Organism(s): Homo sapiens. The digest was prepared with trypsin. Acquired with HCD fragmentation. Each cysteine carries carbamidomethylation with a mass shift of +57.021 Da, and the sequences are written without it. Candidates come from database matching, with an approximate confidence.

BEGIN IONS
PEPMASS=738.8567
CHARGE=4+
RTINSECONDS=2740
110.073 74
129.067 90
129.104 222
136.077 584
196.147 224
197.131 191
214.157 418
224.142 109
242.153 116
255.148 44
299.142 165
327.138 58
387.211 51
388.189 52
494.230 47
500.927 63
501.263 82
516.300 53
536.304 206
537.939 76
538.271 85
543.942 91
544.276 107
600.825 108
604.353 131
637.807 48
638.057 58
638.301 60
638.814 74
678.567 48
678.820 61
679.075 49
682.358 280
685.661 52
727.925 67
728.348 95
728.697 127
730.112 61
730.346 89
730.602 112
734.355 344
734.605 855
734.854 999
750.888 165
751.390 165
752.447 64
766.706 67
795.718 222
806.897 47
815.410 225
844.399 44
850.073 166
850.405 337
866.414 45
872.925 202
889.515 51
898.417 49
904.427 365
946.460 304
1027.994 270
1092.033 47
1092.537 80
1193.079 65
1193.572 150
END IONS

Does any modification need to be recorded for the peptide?
None.

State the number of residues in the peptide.
22 residues long.

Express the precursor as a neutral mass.
2951.398 Da = 4 × (m/z − 1.00728).

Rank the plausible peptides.
QIYYSDKYFDEHYEYRHVMLPR
Chance of being right: 99%

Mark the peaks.
y4 at 516.300 | y8(2+) at 536.304 | y9(2+) at 600.825 | y10(2+) at 682.358 | y11(2+) at 750.888 | y11(3+) at 500.927 | y12(2+) at 815.410 | y12(3+) at 543.942 | y13(2+) at 872.925 | y14(2+) at 946.460 | y15(2+) at 1027.994 | y15(3+) at 685.661 | y16(2+) at 1092.033 | y17(3+) at 766.706 | y18(2+) at 1193.079 | y18(3+) at 795.718 | y19(3+) at 850.073 | y19(4+) at 637.807 | y20(3+) at 904.427 | y20(4+) at 678.567 | b2 at 242.153 | y2-NH3 at 255.148 | y12-NH3(2+) at 806.897 | b2-H2O at 224.142 | b3-H2O at 387.211 | b3-NH3 at 388.189 | a2 at 214.157 | prec-H2O(4+) at 734.355 | prec-NH3(4+) at 734.605 | YY-CO internal at 299.142 | YY internal at 327.138 | YSDK internal at 494.230 | imm H at 110.073 | imm Y at 136.077 | y11(3+)+i at 501.263 | y12(3+)+i at 544.276 | y19(4+)+i at 638.057 | y20(4+)+i at 678.820 | y20(4+)+2i at 679.075 | prec-NH3(4+)+i at 734.854 | y11(2+)+i at 751.390 | y19(3+)+i at 850.405 | y16(2+)+i at 1092.537 | y18(2+)+i at 1193.572